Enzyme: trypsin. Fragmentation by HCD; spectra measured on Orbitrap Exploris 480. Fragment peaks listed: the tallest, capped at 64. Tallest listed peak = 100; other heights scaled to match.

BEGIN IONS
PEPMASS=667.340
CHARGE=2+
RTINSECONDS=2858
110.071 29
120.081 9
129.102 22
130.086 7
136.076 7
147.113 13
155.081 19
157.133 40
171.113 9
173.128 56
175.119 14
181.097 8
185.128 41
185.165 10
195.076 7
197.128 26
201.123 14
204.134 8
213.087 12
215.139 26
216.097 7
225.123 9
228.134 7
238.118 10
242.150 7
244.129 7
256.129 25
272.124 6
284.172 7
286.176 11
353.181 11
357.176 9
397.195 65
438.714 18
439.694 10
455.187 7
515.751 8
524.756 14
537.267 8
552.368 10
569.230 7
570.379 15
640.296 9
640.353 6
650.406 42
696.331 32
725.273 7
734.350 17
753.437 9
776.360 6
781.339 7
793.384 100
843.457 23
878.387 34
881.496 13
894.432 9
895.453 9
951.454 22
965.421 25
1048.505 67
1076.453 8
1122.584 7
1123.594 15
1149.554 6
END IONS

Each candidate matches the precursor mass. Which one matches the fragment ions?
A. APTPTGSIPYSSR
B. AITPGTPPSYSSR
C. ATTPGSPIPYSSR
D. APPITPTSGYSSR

It is B, AITPGTPPSYSSR. Tally of matched b and y ions: 1 for A, 11 for B, 1 for C and 1 for D.

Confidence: 99%
Annotated peaks: {"175.119": "y1", "696.331": "y6", "793.384": "y7", "397.195": "y7++", "894.432": "y8", "951.454": "y9", "1048.505": "y10", "524.756": "y10++", "1149.554": "y11", "185.128": "b2", "286.176": "b3", "776.360": "y7-NH3", "438.714": "y8-H2O++", "515.751": "y10-H2O++", "157.133": "a2", "155.081": "int(PG)", "197.128": "int(IT-H2O)", "215.139": "int(IT)", "238.118": "int(TPG-H2O)", "256.129": "int(TPG)", "353.181": "int(PGTP)", "357.176": "int(TPGT)", "537.267": "int(PGTPPS)", "136.076": "Y immonium"}